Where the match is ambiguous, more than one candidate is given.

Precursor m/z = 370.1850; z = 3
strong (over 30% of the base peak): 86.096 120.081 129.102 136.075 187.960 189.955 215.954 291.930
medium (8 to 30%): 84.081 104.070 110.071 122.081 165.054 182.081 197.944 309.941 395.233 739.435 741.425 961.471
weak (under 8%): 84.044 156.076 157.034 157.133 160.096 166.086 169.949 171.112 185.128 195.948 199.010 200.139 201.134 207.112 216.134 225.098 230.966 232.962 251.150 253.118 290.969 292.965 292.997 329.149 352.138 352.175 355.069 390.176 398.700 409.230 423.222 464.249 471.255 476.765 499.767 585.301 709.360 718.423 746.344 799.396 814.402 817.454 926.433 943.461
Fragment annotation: immonium E-18 at 84.044; immonium K-17 at 84.081; immonium L/I at 86.096; immonium H at 110.071; immonium F at 120.081; y1 at 166.086; a2 at 207.112; y2 at 253.118; y3 at 390.176; y6 at 746.344; b8-17 at 926.433; b8 at 943.461; y8 at 961.471
Call: FSKNEIHSF
Confidence: 0.90
Next best: n/a
Molecular formula: C51H73N13O15 | Monoisotopic mass: 1107.5349 Da | Precursor mass error: -1.6 ppm | Cleavages seen: 5 of 8 | Organism: Homo sapiens | Order not fixed by the main ion series: S2-K3, N4-I6

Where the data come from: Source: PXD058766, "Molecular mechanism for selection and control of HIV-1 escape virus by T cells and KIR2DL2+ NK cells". The study covers Homo sapiens and Human immunodeficiency virus 1. Keep in mind that nobody digested this sample with a protease before measuring it. For these measurements the instrument was Q Exactive HF.